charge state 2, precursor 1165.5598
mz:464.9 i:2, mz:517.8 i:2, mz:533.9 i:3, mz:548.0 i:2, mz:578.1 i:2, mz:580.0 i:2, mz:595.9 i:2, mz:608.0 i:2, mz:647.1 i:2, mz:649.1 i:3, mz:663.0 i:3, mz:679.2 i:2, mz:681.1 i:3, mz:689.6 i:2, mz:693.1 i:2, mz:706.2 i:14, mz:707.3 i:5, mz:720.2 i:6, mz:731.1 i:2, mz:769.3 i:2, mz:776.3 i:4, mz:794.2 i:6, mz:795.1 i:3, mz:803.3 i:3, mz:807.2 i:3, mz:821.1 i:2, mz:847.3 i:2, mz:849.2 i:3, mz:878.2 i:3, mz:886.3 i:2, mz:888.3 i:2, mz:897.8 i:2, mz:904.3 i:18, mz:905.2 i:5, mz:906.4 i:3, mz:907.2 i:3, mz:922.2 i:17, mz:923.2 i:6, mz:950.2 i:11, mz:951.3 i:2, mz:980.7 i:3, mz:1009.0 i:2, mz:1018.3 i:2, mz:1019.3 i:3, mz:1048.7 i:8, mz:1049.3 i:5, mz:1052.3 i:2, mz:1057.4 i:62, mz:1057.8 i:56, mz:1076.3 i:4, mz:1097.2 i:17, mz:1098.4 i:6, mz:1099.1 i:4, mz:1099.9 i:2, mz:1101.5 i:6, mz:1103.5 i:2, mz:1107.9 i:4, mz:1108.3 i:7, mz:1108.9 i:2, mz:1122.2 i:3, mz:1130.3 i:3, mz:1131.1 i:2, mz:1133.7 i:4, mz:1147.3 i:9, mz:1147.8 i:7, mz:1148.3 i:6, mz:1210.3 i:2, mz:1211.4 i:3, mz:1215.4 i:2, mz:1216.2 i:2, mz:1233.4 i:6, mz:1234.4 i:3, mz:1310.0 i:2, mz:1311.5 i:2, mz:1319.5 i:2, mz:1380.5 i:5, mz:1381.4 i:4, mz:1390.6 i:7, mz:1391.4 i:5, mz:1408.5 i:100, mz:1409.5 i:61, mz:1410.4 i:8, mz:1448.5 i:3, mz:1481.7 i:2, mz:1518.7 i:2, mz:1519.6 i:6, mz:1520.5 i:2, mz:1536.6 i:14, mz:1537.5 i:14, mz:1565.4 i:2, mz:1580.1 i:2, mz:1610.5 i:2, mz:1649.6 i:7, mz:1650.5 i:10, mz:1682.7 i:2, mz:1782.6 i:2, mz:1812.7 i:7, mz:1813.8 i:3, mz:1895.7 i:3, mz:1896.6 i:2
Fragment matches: 548.0 (y4), 649.1 (y5 +T), 720.2 (y6 +A), 849.2 (y7 +E), 950.2 (y8 +T), 1097.2 (y9 +F), 1210.3 (y10 +L), 1408.5 (y12 +PT), 1536.6 (y13 +Q), 1649.6 (y14 +L), 1812.7 (y15 +Y), 1057.4 (y18²⁺ +PGF), 1107.9 (y19²⁺ +T), 681.1 (b6), 794.2 (b7 +L), 922.2 (b8 +Q), 1019.3 (b9 +P), 1233.4 (b11 +TL), 1380.5 (b12 +F), 1481.7 (b13 +T), 1782.6 (b16 +EAT), 1390.6 (y12-H2O), 1519.6 (y13-NH3), 663.0 (b6-H2O), 904.3 (b8-H2O), 1215.4 (b11-H2O), 1048.7 (y18-H2O²⁺ or y18-NH3²⁺), 795.1 (b7 iso1), 923.2 (b8 iso1), 951.3 (y8 iso1), 1098.4 (y9 iso1), 1216.2 (b11-H2O iso1), 1234.4 (b11 iso1), 1381.4 (b12 iso1), 1409.5 (y12 iso1), 1520.5 (y13-NH3 iso1), 1537.5 (y13 iso1), 1813.8 (y15 iso1)
Best match: DTPGFYLQPTLFTEATNQMR
How sure: 99%
PTMs: none; Bond coverage: 14 of 19; Precursor neutral mass: 2329.105 Da; Residues the ladder does not order: P3-F5, N17-R20

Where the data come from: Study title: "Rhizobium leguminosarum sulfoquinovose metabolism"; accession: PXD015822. The biological source of the sample is Rhizobium cf. leguminosarum. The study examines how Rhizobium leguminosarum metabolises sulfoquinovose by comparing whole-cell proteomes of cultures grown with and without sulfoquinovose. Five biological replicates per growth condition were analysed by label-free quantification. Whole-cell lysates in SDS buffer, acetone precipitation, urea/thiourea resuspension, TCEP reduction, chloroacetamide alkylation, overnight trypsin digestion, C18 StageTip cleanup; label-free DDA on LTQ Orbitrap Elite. Digest: trypsin. For these measurements the instrument was LTQ Orbitrap Elite and fragmentation was done by CID. Fragment tolerance: 0.5 m/z.